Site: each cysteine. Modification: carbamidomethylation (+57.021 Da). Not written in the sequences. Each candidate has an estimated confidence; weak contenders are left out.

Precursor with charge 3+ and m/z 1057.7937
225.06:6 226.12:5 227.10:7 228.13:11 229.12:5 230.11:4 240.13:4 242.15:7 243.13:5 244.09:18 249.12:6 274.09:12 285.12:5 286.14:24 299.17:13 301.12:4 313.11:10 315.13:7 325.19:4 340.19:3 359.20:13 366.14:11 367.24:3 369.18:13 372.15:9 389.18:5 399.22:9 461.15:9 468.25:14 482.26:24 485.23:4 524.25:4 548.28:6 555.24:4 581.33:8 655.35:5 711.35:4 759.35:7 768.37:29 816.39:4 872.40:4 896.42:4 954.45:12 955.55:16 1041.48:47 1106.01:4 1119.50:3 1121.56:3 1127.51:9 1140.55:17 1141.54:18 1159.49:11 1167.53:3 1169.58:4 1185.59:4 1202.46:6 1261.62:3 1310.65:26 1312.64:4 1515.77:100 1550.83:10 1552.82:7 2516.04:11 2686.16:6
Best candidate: DSCQGDSGGPVVCN[Deamidated]GQ[Deamidated]LQGIVSWGYGCALK
Probability: 0.25
Competing matches: DSCQGDSGGPVVCN[Deamidated]GQLQ[Deamidated]GIVSWGYGCALK (0.20); DSCQ[Deamidated]GDSGGPVVCN[Deamidated]GQLQGIVSWGYGCALK (0.20); DSCQGDSGGPVVCN[Deamidated]GQLQGIVSWGYGCALK as its M+1 isotope (0.10)
Labelled peaks, assuming the first:
299.17: int(LQG)
301.12: int(QGD)
461.15: int(CQGD)
548.28: y5
711.35: y6
768.37: y7
954.45: y8
1041.48: y9
1140.55: y10
1310.65: y12

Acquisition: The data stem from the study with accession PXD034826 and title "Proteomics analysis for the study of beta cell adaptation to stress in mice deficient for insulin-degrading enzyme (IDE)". Species of origin: Mus musculus. Sample details: strain: NOD; material: pancreatic islets. Enzyme used for proteolysis: trypsin. Instrument: timsTOF. Note that fragments of known charge are reported as if singly charged.